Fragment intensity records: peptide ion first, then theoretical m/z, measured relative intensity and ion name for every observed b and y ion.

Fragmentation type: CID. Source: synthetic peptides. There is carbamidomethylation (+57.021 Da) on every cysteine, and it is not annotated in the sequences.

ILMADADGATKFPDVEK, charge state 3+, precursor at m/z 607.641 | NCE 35
227.175;5 (b2)
546.290;1 (y10²⁺)
639.322;2 (y12²⁺)
696.836;6 (y13²⁺)
732.354;17 (y14²⁺)
797.875;100 (y15²⁺)
854.417;9 (y16²⁺)

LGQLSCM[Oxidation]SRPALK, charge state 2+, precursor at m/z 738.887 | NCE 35
260.197;6 (y2)
299.171;28 (b3)
331.234;4 (y3)
412.255;9 (b4)
428.287;70 (y4)
499.287;6 (b5)
525.247;11 (b9²⁺)
533.263;13 (y9²⁺)
573.773;11 (b10²⁺)
584.388;17 (y5)
589.805;28 (y10²⁺)
609.292;24 (b11²⁺)
653.834;22 (y11²⁺)
659.318;4 (b6)
665.834;63 (b12²⁺)
671.420;28 (y6)
682.345;44 (y12²⁺)
806.354;7 (b7)
818.455;13 (y7)
893.386;4 (b8)
978.486;37 (y8)
1049.487;100 (b9)
1065.518;69 (y9)
1178.602;22 (y10)
1217.577;15 (b11)
1330.661;26 (b12)

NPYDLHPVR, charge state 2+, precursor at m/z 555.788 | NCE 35
175.119;5 (y1)
212.103;5 (b2)
311.195;7 (y5²⁺)
368.709;5 (y6²⁺)
371.240;86 (y3)
375.166;14 (b3)
450.240;56 (y7²⁺)
468.732;5 (b8²⁺)
490.193;44 (b4)
498.767;100 (y8²⁺)
508.299;47 (y4)
603.277;19 (b5)
621.383;37 (y5)
736.410;49 (y6)
740.336;49 (b6)
899.473;23 (y7)
936.457;12 (b8)

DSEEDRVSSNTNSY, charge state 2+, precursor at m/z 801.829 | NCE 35
269.113;6 (y2)
383.156;5 (y3)
461.151;2 (b4)
484.204;8 (y4)
576.178;2 (b5)
598.247;8 (y5)
610.755;4 (b11²⁺)
636.279;2 (y11²⁺)
667.776;15 (b12²⁺)
685.279;24 (y6)
700.800;4 (y12²⁺)
711.292;100 (b13²⁺)
732.279;15 (b6)
744.316;3 (y13²⁺)
772.311;31 (y7)
831.348;66 (b7)
871.379;8 (y8)
918.380;46 (b8)
1005.412;22 (b9)
1027.480;4 (y9)
1119.455;33 (b10)
1142.507;4 (y10)
1220.503;23 (b11)
1271.550;3 (y11)
1334.546;17 (b12)

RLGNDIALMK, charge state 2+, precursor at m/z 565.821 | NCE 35
270.192;1 (b2)
278.153;24 (y2)
278.646;2 (b5²⁺)
335.188;2 (b6²⁺)
370.706;7 (b7²⁺)
391.237;14 (y3)
427.248;4 (b8²⁺)
441.257;2 (b4)
462.274;10 (y4)
487.771;2 (y9²⁺)
492.768;2 (b9²⁺)
556.284;87 (b5)
575.359;31 (y5)
669.368;15 (b6)
690.385;2 (y6)
740.405;57 (b7)
853.489;100 (b8)
861.450;3 (y8)
974.534;5 (y9)
984.530;60 (b9)